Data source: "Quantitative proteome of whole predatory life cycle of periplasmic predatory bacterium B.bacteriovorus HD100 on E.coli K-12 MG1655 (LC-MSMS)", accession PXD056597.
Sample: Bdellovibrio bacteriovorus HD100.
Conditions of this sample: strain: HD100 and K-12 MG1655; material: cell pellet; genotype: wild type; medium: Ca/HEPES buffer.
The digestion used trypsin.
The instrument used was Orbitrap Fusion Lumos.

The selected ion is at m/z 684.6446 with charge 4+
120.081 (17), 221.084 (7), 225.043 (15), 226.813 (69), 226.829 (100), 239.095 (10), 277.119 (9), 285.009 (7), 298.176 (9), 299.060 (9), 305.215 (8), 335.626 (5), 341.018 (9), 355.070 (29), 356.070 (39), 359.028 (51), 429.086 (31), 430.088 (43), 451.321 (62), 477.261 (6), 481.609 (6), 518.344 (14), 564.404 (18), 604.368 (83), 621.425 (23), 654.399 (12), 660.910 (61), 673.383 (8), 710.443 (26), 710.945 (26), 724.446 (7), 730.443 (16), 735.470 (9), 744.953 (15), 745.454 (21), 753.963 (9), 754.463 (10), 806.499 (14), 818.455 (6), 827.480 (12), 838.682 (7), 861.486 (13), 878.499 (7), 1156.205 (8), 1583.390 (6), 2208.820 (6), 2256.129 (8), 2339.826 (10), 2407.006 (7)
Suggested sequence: [TMTpro]-K[TMTpro]NAIGDIVSM[Oxidation]FEANGLK[TMTpro]
ID confidence: 99%
PTMs: a TMTpro tag on the N-terminus, a TMTpro tag on K1, oxidation on M10 and a TMTpro tag on K17
Formula: C103[13C]21H206N24[15N]6O35S
Share of listed intensity explained: 43%
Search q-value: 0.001
From protein: Nucleoside diphosphate kinase (ndk, Q6MGU4)
Location: 17-33
Neutral mass: 2734.549 Da
Stretches of unproven order: K1-I4, G5-D6, F11-E12
Peaks accounted for: 604.368 (b6 2+), 451.321 (y1), 660.910 (b7 2+), 710.945 (b8 2+ M+1), 710.443 (b8 2+), 621.425 (y3), 745.454 (b9-NH3 2+), 564.404 (y2), 120.081 (Imm-F), 744.953 (b9-H2O 2+), 518.344 (b4 2+), 806.499 (y5), 827.480 (b10 2+), 754.463 (b9 2+ M+1), 753.963 (b9 2+), 735.470 (y4), 305.215 (whole tag)